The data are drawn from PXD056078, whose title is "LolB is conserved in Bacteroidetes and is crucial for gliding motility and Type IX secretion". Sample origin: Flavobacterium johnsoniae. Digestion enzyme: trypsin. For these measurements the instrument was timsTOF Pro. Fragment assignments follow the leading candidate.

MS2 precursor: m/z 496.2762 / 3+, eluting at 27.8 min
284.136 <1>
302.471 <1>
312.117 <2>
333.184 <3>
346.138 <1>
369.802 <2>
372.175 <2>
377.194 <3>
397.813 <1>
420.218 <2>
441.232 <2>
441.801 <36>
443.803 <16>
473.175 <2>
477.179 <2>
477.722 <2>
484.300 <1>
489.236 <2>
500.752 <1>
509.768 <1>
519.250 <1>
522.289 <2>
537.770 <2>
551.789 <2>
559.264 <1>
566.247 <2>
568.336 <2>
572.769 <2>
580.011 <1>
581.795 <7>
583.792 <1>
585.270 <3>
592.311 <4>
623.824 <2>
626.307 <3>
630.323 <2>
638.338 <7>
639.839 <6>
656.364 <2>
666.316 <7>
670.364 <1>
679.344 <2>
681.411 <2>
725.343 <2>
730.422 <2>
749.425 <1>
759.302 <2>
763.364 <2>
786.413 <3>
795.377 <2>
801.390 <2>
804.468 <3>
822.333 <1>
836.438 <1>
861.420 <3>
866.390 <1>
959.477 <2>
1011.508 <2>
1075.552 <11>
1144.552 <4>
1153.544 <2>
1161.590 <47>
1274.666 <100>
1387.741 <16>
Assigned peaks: y3 at 377.194, y8 at 861.420, y10++ at 537.770, y11 at 1161.590, y12 at 1274.666, y13 at 1387.741, y5-H2O at 559.264, y9-NH3++ at 500.752, y11-NH3 at 1144.552, y11-NH3++ at 572.769
Top candidate: VLISGRLNGAEMAR - strong
Modified residues: none | Formula: C62H111N21O19S | Share of listed intensity explained: 51% | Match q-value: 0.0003 | Protein: Small ribosomal subunit protein uS3 (rpsC, A5FMZ4) | Protein's organism: Flavobacterium johnsoniae | Observed mass: 1485.807 Da | Order not shown by the fragments: G5-R6, L7-E11, M12-R14